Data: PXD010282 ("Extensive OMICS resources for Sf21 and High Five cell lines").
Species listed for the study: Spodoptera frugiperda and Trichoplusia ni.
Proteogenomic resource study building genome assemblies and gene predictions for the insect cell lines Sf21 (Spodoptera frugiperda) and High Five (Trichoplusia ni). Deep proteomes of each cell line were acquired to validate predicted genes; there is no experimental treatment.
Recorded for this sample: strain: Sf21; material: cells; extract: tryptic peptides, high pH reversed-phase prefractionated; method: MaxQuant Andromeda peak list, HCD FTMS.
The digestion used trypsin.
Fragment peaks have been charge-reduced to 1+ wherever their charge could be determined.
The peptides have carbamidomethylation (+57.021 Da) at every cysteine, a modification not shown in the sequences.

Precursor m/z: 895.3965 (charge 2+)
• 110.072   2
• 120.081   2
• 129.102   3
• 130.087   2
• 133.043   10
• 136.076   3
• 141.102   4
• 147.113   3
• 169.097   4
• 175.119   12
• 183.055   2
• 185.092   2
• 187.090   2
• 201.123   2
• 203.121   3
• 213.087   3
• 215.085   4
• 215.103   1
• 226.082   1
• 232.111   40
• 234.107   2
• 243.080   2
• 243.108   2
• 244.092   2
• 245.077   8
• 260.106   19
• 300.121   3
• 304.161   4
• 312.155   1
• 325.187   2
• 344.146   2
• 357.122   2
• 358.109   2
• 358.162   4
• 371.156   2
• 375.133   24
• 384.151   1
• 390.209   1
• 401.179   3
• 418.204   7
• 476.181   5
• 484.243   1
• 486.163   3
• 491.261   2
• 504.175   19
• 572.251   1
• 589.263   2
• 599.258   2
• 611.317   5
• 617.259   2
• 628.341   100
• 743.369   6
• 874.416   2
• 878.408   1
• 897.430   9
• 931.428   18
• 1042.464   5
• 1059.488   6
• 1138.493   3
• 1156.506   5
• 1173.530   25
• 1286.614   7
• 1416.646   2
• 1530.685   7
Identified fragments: [(628.341, "y5"), (232.111, "a2"), (1173.530, "y10"), (375.133, "b3"), (260.106, "b2"), (504.175, "b4"), (931.428, "y8"), (175.119, "y1"), (133.043, "a1"), (245.077, "DE internal"), (418.204, "y3"), (1286.614, "y11"), (1530.685, "y13"), (1059.488, "y9"), (743.369, "y6"), (1042.464, "y9-NH3"), (611.317, "y5-NH3"), (1156.506, "y10-NH3"), (476.181, "a4"), (304.161, "y2"), (358.162, "DEI internal"), (401.179, "y3-NH3"), (213.087, "DP internal"), (486.163, "b4-H2O"), (243.108, "NQ internal"), (874.416, "y7"), (344.146, "VDE internal"), (617.259, "b5"), (589.263, "a5"), (244.092, "NE internal"), (357.122, "b3-H2O"), (325.187, "PIN internal"), (185.092, "DP-CO internal"), (226.082, "NE-H2O internal"), (215.103, "VD internal")]
Proposed peptides:
  CVDEINQGMDPINER - 99%
Modifications: only the fixed ones | Calculated monoisotopic mass: 1788.7771 Da | Precursor error: +0.8 ppm | Matched intensity: 84% | Neutral mass: 1788.778 Da | Residues whose order the peaks leave open: C1-V2, P11-I12